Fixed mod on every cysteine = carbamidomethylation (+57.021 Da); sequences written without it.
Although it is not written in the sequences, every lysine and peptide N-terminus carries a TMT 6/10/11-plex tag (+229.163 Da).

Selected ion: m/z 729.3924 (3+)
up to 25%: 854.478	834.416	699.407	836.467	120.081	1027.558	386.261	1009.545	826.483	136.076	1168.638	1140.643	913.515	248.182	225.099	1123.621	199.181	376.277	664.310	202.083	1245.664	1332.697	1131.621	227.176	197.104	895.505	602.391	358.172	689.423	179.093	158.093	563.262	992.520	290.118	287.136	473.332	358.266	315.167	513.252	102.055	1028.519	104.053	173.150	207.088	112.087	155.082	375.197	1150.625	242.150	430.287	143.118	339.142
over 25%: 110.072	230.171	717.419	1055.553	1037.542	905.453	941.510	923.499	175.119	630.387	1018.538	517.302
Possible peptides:
* GVMISHSNIIAGITGMAER: near certain
Mods: only the fixed ones
Protein: Fatty acid CoA ligase Acsl3 (ACSL3, O95573)
Organism: Homo sapiens
Measured neutral mass: 2185.155 Da
Stretches of unproven order: G1-V2, G12-I13, G15-M16, A17-E18
Fragment assignments: 102.055 [immonium E] | 104.053 [immonium M] | 110.072 [immonium H] | 112.087 [immonium R-NH3] | 158.093 [y1-NH3+] | 175.119 [y1+] | 197.104 [SH-CO internal] | 199.181 [II-CO internal] | 202.083 [SN internal] | 207.088 [SH-H2O internal] | 225.099 [SH internal] | 227.176 [II internal] | 230.171 [cleaved tag] | 242.150 [IAG internal] | 287.136 [y2-NH3+] | 290.118 [TGM internal] | 315.167 [SNI internal] | 339.142 [HSN internal] | 358.172 [y3-NH3+] | 358.266 [a2+] | 375.197 [y3+] | 386.261 [b2+] | 517.302 [b3+] | 563.262 [y5+] | 602.391 [a4+] | 630.387 [b4+] | 664.310 [y6+] | 689.423 [a5+] | 699.407 [b5-H2O+] | 717.419 [b5+] | 826.483 [a6+] | 834.416 [y8+] | 836.467 [b6-H2O+] | 854.478 [b6+] | 905.453 [y9+] | 913.515 [a7+] | 923.499 [b7-H2O+] | 941.510 [b7+] | 1018.538 [y10+] | 1027.558 [a8+] | 1037.542 [b8-H2O+] | 1055.553 [b8+] | 1131.621 [y11+] | 1140.643 [a9+] | 1150.625 [b9-H2O+] | 1168.638 [b9+] | 1245.664 [y12+] | 1332.697 [y13+]

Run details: The analysed material came from Homo sapiens. Conditions of this sample: strain: iPSC line with NKX2-1 GFP and SFTPC tdTomato reporters; material: iPSC-derived alveolar epithelial type 2 cells; genotype: doxycycline-inducible KRAS G12D in AAVS1; extract: whole proteome; tmt mix: doxycycline vs vehicle. The digest was prepared with trypsin. The experiment used Q Exactive HF-X as its mass spectrometer. Fragment m/z values are singly charged equivalents where a charge could be assigned, and as recorded otherwise.